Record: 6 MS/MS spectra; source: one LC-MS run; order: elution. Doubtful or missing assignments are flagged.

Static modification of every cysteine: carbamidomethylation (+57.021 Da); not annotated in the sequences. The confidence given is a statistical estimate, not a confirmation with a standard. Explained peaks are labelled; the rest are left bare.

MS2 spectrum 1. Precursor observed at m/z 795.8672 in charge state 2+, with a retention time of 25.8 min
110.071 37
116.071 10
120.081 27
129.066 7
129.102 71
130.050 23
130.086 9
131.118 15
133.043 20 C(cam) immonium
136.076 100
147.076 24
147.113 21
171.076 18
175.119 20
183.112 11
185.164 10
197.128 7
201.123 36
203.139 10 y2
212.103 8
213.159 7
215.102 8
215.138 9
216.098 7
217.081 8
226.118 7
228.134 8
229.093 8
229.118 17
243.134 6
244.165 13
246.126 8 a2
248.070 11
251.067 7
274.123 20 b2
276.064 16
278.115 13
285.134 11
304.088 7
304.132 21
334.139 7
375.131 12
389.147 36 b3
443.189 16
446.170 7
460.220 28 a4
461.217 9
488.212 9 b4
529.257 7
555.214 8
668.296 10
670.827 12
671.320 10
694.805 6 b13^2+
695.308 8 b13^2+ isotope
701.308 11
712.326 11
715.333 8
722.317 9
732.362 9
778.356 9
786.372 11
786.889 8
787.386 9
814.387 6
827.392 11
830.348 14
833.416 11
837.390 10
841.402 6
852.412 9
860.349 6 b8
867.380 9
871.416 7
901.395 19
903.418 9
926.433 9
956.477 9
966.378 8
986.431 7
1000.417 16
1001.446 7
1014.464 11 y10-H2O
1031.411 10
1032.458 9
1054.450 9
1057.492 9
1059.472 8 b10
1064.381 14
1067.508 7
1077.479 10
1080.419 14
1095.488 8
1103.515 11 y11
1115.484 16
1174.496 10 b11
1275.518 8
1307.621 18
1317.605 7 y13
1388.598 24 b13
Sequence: ICDVAEGDKADVDIA - 0.75

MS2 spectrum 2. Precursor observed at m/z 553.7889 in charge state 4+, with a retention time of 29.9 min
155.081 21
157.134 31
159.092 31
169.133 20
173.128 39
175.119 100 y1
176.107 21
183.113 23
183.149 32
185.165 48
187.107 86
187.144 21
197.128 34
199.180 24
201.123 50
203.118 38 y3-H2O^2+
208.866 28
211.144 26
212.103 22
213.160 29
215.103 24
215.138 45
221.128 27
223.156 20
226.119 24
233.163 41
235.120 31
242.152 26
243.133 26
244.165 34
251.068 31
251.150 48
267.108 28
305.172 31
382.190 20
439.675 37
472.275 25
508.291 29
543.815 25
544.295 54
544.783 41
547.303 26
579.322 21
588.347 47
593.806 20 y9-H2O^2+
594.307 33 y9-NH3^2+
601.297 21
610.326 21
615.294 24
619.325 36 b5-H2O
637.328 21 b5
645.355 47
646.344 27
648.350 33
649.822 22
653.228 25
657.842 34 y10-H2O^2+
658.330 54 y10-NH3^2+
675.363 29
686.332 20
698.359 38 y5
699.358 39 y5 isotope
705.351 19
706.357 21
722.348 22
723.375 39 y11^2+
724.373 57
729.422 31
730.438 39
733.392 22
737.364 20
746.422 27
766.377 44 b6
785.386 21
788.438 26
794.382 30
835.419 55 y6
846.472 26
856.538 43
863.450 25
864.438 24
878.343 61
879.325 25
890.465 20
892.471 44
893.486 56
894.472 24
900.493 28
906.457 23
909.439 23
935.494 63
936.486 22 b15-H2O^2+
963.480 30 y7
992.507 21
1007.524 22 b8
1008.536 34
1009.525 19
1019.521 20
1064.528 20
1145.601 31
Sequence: HKEELEIQQLQHFQTFR with an M+1 precursor - 0.70

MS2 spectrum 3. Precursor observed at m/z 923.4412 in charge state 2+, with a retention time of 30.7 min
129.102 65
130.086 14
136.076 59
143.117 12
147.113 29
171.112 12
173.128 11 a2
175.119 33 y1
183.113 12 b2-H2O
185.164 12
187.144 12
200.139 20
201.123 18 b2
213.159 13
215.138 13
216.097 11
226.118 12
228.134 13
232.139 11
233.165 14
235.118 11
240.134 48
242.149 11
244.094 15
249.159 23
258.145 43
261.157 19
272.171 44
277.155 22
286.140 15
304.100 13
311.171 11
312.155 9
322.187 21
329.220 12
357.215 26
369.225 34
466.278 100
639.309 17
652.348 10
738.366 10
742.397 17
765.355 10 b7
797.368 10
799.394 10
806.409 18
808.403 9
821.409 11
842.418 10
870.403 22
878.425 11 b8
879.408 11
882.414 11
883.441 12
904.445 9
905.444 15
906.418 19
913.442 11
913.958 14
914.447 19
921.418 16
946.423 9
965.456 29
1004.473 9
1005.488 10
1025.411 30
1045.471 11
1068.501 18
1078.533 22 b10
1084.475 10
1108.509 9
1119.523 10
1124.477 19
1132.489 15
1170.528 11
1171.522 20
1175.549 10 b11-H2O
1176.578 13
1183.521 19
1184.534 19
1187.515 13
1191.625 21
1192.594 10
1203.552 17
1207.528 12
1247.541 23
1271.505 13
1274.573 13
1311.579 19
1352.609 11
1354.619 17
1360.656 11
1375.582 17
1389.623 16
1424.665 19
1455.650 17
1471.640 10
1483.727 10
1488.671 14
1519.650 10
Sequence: ISPSHQDLLSDDVM(ox)NR with an M+3 precursor - 0.40

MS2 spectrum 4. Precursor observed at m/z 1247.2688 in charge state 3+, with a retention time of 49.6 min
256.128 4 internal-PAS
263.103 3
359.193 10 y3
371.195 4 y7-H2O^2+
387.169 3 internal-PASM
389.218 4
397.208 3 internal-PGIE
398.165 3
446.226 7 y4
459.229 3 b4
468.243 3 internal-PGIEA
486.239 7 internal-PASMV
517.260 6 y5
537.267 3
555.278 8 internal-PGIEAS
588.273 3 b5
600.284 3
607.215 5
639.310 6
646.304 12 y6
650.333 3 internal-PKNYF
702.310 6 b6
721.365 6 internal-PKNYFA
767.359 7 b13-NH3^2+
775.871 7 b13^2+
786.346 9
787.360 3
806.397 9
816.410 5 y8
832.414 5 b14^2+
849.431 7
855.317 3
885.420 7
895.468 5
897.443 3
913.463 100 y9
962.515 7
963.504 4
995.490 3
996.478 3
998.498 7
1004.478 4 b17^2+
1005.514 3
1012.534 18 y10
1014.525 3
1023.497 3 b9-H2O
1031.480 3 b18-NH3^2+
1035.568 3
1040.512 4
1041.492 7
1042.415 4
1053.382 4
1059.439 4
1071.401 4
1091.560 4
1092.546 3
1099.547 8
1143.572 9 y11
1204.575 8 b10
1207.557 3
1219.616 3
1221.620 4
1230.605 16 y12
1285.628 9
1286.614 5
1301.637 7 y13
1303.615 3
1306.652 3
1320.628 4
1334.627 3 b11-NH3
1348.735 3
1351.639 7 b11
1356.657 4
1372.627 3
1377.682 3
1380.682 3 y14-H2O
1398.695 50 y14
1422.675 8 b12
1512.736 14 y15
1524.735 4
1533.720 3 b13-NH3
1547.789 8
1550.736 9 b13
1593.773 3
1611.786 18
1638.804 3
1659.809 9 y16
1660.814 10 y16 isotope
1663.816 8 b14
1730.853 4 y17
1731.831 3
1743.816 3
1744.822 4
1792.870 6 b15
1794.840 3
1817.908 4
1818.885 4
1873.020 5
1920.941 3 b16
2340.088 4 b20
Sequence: MVLDENPKNYFAQIEQSAFNPASMVPGIEASPDK with an M+2 precursor - 0.98

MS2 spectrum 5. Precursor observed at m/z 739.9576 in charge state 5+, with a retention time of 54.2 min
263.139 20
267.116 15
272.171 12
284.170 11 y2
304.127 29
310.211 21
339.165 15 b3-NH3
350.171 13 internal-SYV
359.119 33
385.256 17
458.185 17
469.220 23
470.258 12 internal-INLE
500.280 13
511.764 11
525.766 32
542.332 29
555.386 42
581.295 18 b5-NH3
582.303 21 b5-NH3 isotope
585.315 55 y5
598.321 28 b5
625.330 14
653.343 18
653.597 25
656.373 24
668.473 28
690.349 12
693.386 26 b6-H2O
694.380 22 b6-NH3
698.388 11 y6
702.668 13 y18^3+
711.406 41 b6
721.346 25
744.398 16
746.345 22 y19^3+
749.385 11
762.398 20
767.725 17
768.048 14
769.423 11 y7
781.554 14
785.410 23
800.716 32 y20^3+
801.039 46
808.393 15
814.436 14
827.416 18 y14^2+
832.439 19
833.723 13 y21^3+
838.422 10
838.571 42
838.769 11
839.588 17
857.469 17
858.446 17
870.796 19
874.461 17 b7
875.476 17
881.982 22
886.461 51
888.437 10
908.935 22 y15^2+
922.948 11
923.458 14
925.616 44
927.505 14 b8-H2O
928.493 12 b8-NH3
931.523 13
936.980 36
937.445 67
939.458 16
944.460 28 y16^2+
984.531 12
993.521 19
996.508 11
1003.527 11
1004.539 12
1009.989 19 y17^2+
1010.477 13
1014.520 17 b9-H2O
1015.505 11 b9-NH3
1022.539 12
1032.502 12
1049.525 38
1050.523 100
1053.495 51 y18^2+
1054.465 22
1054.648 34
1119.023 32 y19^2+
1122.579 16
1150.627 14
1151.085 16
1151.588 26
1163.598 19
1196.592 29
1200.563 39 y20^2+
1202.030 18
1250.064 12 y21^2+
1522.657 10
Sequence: QINLELYASYVYMSMAYHFDRDDVALPGFHK with an M+2 precursor - 0.99

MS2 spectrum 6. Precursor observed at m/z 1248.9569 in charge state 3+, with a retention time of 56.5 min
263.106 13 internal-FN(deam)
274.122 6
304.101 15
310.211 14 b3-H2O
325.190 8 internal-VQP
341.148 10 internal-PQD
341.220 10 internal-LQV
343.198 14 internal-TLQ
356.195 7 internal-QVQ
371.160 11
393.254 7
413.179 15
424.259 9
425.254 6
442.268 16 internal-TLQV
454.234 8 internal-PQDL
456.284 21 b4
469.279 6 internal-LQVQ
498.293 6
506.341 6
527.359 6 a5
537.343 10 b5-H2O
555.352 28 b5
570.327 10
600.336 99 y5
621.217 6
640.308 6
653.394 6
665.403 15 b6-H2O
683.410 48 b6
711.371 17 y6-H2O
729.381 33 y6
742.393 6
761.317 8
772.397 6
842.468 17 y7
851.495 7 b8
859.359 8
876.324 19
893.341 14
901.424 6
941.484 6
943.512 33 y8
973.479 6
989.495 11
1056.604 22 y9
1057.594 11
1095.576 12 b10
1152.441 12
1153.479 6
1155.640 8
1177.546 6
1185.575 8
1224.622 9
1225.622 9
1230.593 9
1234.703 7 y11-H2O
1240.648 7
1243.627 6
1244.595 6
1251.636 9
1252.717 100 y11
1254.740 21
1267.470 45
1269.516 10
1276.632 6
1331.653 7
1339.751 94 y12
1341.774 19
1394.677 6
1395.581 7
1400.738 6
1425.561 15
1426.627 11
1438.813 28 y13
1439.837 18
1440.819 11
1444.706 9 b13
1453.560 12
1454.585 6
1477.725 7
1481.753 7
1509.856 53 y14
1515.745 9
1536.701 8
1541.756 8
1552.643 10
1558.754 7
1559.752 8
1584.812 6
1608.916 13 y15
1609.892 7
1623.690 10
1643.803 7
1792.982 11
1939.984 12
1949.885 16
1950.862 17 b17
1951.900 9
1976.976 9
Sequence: ITLQVQPADESFN(deam)DFEDWVAVSPVLTIEPQDLK - 0.55; or ITLQVQPADESFNDFEDWVAVSPVLTIEPQDLK with an M+1 precursor - 0.35

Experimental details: The sample analysed here came from Pocillopora acuta. Sample details: material: whole larvae (pool of 10); time: stage 4 settler. enzyme=trypsin. Fragmentation: HCD; instrument: Q Exactive HF.